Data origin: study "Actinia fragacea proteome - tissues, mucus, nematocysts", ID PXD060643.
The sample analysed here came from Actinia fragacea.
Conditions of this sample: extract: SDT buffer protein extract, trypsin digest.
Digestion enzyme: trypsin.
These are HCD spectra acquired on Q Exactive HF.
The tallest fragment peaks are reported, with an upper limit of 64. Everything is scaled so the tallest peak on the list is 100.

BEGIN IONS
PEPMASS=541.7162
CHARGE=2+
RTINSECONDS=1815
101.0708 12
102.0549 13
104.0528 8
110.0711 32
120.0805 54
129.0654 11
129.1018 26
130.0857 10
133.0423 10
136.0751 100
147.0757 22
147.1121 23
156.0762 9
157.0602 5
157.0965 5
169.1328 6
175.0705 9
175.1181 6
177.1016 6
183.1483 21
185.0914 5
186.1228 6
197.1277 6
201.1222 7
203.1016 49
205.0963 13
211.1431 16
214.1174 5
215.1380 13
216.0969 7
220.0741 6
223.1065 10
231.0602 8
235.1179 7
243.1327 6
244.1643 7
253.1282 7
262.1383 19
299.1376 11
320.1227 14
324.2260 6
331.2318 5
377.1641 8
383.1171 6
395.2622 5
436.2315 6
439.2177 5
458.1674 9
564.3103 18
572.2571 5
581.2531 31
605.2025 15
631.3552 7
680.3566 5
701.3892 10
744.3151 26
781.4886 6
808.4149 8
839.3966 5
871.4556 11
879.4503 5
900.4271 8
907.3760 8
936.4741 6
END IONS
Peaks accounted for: 101.0708 (imm. Q) | 102.0549 (imm. E) | 104.0528 (imm. M) | 120.0805 (imm. F) | 133.0423 (a1) | 185.0914 (y2-H2O) | 203.1016 (y2) | 458.1674 (b4) | 605.2025 (b5)
Best candidate: C[+57.0215]PEAM[+15.9949]FQPS (confidence 50%); another sequence or form (confidence 50%)